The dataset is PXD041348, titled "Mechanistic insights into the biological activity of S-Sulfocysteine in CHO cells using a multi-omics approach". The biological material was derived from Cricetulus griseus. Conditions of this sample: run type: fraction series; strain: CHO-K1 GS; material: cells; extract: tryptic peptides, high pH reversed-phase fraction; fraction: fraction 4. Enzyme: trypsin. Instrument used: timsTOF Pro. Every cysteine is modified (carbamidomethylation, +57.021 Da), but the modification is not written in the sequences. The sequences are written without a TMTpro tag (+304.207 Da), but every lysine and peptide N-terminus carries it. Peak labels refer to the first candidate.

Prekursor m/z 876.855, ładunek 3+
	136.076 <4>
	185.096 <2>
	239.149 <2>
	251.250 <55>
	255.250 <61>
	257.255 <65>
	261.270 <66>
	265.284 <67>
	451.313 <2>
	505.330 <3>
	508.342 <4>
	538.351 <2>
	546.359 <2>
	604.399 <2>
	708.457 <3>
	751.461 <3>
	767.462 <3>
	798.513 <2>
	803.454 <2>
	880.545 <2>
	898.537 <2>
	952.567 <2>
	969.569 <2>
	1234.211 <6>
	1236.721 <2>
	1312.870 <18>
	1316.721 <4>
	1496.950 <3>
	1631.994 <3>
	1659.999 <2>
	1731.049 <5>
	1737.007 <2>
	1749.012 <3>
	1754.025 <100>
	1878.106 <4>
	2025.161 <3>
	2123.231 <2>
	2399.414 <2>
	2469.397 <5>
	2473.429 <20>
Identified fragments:
y1: 451.31
y2: 508.34
y5: 751.46
y6: 898.54
y7: 969.57
y10: 1316.72
y11: 1749.01
y13: 2025.16
b2: 505.33
b3: 604.40
b4: 767.46
b5: 880.55
b6: 1312.87
b8: 1496.95
b9: 1660.00
b10: 1731.05
b11: 1878.11
a9: 1631.99
Imm-Y: 136.08
Shortlist:
1) SIVYLKPSYAFGSVGK (confidence 0.90)
Formula: C106[13C]21H201N21[15N]6O31
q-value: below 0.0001